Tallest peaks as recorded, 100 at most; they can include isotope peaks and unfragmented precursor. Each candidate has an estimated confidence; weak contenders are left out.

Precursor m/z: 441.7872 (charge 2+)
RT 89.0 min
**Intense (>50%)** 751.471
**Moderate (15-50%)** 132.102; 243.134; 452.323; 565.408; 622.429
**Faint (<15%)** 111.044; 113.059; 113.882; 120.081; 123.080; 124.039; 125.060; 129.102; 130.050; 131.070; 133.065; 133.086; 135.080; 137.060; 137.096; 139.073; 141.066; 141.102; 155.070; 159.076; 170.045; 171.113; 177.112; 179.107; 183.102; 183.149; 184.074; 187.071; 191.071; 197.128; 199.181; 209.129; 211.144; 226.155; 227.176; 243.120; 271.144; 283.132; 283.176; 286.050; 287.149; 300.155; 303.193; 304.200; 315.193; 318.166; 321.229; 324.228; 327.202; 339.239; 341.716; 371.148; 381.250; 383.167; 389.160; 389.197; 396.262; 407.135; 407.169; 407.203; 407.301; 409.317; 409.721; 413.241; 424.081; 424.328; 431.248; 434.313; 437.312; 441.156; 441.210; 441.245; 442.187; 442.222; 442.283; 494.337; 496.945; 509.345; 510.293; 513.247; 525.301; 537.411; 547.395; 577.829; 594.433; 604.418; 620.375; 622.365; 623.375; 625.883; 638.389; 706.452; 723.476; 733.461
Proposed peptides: {"KPLLIGEL": "99%"}
PTMs: none
Mass error: +1.4 ppm
Explained intensity: 73%
Order not fixed by the main ion series: K1-P2
Marked peaks:
132.102 → y1
159.076 → int. GE-CO
171.113 → int. IG
183.149 → int. PL-CO
187.071 → int. GE
199.181 → int. LL-CO
209.129 → b2-NH3
211.144 → int. PL
226.155 → b2
227.176 → int. LL
243.134 → y2-H2O
300.155 → y3-H2O
318.166 → y3
321.229 → b3-H2O
324.228 → int. PLL
339.239 → b3
413.241 → y4-H2O
424.328 → a4
431.248 → y4
434.313 → b4-H2O
437.312 → int. PLLI
452.323 → b4
494.337 → int. PLLIG
537.411 → a5
547.395 → b5-H2O
565.408 → b5
594.433 → a6
604.418 → b6-H2O
622.429 → b6
623.375 → int. PLLIGE
723.476 → a7
733.461 → b7-H2O
751.471 → b7

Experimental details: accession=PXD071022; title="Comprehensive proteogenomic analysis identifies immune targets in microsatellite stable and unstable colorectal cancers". The sample material stems from Homo sapiens. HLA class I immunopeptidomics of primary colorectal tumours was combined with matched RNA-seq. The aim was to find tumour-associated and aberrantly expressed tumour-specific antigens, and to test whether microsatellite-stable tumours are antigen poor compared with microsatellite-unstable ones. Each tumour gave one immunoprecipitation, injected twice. A protease was not used on the sample before the peptides were measured. Analysis was carried out on Orbitrap Ascend.